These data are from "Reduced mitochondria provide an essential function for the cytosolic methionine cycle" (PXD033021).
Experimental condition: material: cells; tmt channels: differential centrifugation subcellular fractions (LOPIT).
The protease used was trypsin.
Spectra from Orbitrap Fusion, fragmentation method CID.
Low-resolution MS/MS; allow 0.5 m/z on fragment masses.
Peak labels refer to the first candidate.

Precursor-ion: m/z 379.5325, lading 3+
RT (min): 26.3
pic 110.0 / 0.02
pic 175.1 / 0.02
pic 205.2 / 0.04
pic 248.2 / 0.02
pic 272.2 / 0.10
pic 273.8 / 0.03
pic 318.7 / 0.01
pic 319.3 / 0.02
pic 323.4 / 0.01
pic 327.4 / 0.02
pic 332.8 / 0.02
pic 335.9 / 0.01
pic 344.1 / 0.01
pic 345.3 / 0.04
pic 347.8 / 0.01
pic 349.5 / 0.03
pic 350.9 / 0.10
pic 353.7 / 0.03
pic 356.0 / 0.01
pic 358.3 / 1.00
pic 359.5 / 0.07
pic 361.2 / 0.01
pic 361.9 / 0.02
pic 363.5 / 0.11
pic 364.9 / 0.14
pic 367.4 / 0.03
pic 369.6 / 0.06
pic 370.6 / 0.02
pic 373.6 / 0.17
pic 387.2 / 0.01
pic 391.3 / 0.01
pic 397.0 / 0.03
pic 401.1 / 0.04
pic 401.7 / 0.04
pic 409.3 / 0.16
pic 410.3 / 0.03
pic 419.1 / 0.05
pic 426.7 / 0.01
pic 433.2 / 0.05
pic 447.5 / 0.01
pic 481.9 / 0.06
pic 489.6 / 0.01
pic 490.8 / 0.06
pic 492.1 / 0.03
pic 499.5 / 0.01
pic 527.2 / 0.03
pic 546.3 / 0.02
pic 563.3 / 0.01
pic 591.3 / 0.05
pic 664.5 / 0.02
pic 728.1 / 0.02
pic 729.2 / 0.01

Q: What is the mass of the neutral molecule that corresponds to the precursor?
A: 1135.576 Da, calculated as (m/z − 1.00728) × 3.

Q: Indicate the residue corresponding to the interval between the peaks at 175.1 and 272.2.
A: The gap is 97.1, which matches proline (P), residue mass 97.1.

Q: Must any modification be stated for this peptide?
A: Yes. Modification list: a TMT 6/10/11-plex tag on the N-terminus and oxidation on M2.

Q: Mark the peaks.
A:
y1 +R	175.1
y2 +P	272.2
y3 +H	409.3
y3++	205.2
y4 +H	546.3
y4++	273.8
y6++ +M[+15.9949]V	397.0
b1 +[+229.1629]-D	345.3
b2 +M[+15.9949]	492.1
b3 +V	591.3
b4++ +H	364.9
b5++ +H	433.2
b6++ +P	481.9
parent-H2O+++	373.6
y3 iso1	410.3

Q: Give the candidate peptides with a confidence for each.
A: [+229.1629]-DM[+15.9949]VHHPR
Confidence in the match: very high, 99%
Close rivals: nothing close

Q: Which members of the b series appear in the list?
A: b1, b2, b3, b4, b5 and b6.

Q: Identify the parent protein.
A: Mitogen-activated protein kinase (PAPYR_8005, A0ABQ8UBN5), residues 347 to 353.